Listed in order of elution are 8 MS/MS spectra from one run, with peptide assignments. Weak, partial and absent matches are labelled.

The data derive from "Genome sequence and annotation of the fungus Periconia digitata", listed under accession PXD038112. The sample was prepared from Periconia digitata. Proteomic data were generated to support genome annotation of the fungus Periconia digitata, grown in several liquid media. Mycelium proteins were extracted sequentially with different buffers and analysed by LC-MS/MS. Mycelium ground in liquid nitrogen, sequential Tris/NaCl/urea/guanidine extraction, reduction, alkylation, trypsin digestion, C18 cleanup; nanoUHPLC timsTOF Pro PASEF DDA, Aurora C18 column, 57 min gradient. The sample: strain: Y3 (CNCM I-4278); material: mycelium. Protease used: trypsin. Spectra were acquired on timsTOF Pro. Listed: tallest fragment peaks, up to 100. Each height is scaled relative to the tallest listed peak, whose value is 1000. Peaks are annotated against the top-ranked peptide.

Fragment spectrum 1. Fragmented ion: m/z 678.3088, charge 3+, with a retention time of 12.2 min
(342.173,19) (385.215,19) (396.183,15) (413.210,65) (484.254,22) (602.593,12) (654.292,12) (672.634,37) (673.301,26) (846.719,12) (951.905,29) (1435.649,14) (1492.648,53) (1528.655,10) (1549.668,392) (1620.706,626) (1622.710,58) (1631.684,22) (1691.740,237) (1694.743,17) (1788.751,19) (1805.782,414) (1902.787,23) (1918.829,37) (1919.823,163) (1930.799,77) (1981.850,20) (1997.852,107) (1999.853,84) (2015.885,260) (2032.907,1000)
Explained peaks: 342.173 -> b3; 385.215 -> a4; 396.183 -> b4-NH3; 413.210 -> b4; 654.292 -> y11²⁺; 672.634 -> precursor-NH3³⁺; 951.905 -> y19-NH3²⁺; 1492.648 -> y14; 1549.668 -> y15; 1620.706 -> y16; 1691.740 -> y17; 1788.751 -> y18-NH3; 1805.782 -> y18; 1902.787 -> y19-NH3; 1919.823 -> y19; 2032.907 -> precursor
Sequences that fit:
1. LNNAAGGGAEGEKNEDMLDK (fairly high)
Chemical formula: C81H133N25O34S
Explained intensity: 80%
Order taken from the database: G7-A9, E10-K20

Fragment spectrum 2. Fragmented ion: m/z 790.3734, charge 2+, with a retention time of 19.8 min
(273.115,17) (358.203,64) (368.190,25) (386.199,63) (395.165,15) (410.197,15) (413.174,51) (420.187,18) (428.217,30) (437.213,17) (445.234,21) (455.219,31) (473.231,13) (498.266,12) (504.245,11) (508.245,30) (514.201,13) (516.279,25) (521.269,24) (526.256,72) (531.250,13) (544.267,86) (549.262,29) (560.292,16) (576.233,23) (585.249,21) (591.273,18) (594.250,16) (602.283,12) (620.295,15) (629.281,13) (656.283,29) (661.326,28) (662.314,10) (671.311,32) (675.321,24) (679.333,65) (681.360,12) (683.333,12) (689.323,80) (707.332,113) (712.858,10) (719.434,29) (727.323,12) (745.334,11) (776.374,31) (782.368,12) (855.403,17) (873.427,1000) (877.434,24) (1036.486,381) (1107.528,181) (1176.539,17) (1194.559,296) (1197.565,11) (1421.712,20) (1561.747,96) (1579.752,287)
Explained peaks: 273.115 -> b4; 358.203 -> a5; 368.190 -> b5-H2O; 386.199 -> b5; 428.217 -> y9-H2O²⁺; 437.213 -> y9²⁺; 445.234 -> a6; 455.219 -> b6-H2O; 473.231 -> b6; 526.256 -> b7-H2O; 544.267 -> b7; 560.292 -> y6; 585.249 -> int PTDAEA; 675.321 -> y7; 679.333 -> a8; 689.323 -> b8-H2O; 707.332 -> b8; 776.374 -> y8; 855.403 -> y9-H2O; 873.427 -> y9; 1036.486 -> y10; 1107.528 -> y11; 1176.539 -> y12-H2O; 1194.559 -> y12; 1579.752 -> precursor
Sequences that fit:
1. SAGGLSAYPTDAEAAAK (high)
Chemical formula: C67H106N18O26
Explained intensity: 81%
Order taken from the database: S1-G4, A12-K17

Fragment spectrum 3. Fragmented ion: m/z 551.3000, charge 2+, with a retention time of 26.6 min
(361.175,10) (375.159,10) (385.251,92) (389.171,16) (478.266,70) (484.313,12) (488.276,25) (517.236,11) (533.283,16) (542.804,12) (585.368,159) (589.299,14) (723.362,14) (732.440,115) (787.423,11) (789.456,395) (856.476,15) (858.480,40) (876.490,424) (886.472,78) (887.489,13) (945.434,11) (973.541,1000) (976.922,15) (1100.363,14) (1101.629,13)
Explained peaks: 385.251 -> y3; 478.266 -> y9-H2O²⁺; 517.236 -> b6; 585.368 -> y5; 732.440 -> y6; 789.456 -> y7; 858.480 -> y8-H2O; 876.490 -> y8; 973.541 -> y9
Sequences that fit:
1. GAPSGFTVPIR (high)
Chemical formula: C50H80N14O14
Explained intensity: 89%
Order taken from the database: G1-A2, T7-V8, P9-R11

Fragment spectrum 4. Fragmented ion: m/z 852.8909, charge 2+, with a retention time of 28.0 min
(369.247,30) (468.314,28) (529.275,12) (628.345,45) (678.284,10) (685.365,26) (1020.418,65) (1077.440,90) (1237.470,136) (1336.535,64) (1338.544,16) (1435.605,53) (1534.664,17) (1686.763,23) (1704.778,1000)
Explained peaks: 369.247 -> b4; 468.314 -> b5; 628.345 -> b6; 678.284 -> y5; 685.365 -> b7; 1020.418 -> y9; 1077.440 -> y10; 1237.470 -> y11; 1336.535 -> y12; 1435.605 -> y13; 1534.664 -> y14; 1704.778 -> precursor
Sequences that fit:
1. IGVVVC[Carbamidomethyl]GPGGMC[Carbamidomethyl]DEVR (fairly high)
Chemical formula: C69H117N21O23S3
Explained intensity: 97%
Order taken from the database: I1-G2, P8-M11, C12-R16

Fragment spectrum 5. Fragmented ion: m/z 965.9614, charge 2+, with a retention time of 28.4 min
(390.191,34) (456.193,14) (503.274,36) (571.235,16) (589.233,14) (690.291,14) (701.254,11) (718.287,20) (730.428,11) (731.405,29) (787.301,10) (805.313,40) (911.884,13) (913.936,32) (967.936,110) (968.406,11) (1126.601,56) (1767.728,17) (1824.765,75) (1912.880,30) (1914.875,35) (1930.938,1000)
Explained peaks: 390.191 -> y3; 503.274 -> y4; 571.235 -> b6-H2O; 589.233 -> b6; 690.291 -> a7; 718.287 -> b7; 787.301 -> b8-H2O; 805.313 -> b8; 1126.601 -> y10
Sequences that fit:
1. VSEASDESPEGLNLIQDK (low)

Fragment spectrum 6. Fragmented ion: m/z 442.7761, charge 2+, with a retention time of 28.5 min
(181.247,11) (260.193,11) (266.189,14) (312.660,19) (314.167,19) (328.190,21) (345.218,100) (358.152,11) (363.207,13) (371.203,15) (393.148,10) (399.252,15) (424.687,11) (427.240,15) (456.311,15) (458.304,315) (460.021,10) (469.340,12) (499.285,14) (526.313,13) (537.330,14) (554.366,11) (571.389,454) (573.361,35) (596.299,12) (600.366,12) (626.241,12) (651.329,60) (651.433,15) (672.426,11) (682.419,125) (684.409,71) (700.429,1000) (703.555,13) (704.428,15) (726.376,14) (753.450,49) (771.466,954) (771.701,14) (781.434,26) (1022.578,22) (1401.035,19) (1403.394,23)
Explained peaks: 314.167 -> b3; 328.190 -> y3-NH3; 345.218 -> y3; 458.304 -> y4; 554.366 -> y5-NH3; 571.389 -> y5; 682.419 -> y6-H2O; 700.429 -> y6; 753.450 -> y7-H2O; 771.466 -> y7
Sequences that fit:
1. LAELIGIR (high)
Chemical formula: C40H73N11O11
Explained intensity: 84%
Order taken from the database: G6-R8

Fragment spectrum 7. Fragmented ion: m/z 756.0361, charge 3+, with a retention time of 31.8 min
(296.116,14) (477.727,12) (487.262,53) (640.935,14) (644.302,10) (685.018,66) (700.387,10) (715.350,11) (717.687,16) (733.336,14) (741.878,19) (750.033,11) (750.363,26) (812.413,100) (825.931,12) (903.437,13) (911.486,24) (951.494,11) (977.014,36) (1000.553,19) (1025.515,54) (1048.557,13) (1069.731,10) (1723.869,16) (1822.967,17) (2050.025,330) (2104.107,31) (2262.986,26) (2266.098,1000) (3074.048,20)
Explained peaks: 700.387 -> y6; 715.350 -> b13²⁺; 750.033 -> precursor-H2O³⁺; 750.363 -> precursor-NH3³⁺; 911.486 -> y16²⁺; 977.014 -> y17²⁺; 1025.515 -> y18²⁺; 2050.025 -> y18
Sequences that fit:
1. DTPMGDADRPLIFHDPVLEK (fairly high)
Chemical formula: C100H156N26O32S
Explained intensity: 25%
Order taken from the database: D1-T2, G5-F13, D15-K20

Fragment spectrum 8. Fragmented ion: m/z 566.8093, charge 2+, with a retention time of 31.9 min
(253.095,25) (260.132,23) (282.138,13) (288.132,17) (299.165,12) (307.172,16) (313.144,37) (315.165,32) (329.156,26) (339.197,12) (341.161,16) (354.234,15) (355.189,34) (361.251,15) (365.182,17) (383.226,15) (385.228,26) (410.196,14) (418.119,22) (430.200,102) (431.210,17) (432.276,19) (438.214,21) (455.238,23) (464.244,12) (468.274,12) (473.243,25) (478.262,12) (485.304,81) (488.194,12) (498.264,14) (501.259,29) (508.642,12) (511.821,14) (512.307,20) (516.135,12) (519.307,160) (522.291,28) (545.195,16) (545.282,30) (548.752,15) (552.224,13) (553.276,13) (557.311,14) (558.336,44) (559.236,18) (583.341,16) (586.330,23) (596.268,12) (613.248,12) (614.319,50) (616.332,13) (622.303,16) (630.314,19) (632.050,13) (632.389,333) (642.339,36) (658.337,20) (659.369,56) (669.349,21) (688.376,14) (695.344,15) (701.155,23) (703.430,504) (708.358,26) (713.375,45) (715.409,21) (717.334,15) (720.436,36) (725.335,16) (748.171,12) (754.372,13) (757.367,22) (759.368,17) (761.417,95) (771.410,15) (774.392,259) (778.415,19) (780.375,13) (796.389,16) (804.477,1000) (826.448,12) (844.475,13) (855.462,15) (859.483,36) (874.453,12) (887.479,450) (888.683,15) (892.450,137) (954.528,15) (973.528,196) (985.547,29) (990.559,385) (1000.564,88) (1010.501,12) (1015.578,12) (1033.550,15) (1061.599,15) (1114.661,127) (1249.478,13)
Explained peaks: 288.132 -> int WT; 329.156 -> b3; 361.251 -> y3; 430.200 -> b4; 432.276 -> y4; 519.307 -> y5; 522.291 -> y10-H2O²⁺; 586.330 -> a6; 614.319 -> b6; 632.389 -> y6; 703.430 -> y7; 754.372 -> b8-H2O; 804.477 -> y8; 973.528 -> y9-NH3; 990.559 -> y9; 1061.599 -> y10
Sequences that fit:
1. AAWTALSALTK (fairly high)
Chemical formula: C52H85N13O15
Explained intensity: 51%
Order taken from the database: L9-K11